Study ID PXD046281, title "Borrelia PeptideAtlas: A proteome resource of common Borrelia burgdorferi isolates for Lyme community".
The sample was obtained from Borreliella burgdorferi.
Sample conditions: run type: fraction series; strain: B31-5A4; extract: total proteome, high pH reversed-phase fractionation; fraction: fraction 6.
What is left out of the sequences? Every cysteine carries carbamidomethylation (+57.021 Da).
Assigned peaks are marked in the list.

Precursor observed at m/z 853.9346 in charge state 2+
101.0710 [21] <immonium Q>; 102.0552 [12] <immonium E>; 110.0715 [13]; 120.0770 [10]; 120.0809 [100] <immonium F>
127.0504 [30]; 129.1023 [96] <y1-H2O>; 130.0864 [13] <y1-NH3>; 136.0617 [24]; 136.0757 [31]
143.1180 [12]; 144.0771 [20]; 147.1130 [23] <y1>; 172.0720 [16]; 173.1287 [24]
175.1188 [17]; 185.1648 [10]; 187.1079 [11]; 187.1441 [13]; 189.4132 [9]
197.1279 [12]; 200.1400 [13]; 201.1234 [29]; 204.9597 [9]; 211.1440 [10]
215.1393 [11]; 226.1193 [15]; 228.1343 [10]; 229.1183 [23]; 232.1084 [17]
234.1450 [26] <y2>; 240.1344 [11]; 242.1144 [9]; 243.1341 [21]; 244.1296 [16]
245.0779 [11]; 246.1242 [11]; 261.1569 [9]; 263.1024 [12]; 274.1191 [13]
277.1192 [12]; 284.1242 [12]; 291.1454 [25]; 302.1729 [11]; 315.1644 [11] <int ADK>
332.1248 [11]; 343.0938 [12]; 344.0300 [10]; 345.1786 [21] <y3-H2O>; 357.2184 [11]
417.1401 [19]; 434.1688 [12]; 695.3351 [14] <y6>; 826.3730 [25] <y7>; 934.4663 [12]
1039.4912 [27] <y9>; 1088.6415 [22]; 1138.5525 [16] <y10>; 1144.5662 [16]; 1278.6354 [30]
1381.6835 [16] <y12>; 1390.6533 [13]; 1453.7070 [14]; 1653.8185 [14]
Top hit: [Acetyl]-VIADKVNVMGQFESK
Confidence: 90%
Lower-ranked matches: none in contention
Formula: C75H123N19O24S
Calculated mass: 1705.8709 Da
Mass error: -9.5 ppm
Bond coverage: 7 of 14
Observed mass: 1705.855 Da
Residues whose order the peaks leave open: V1-A3, D4-K5, N7-V8, G10-E13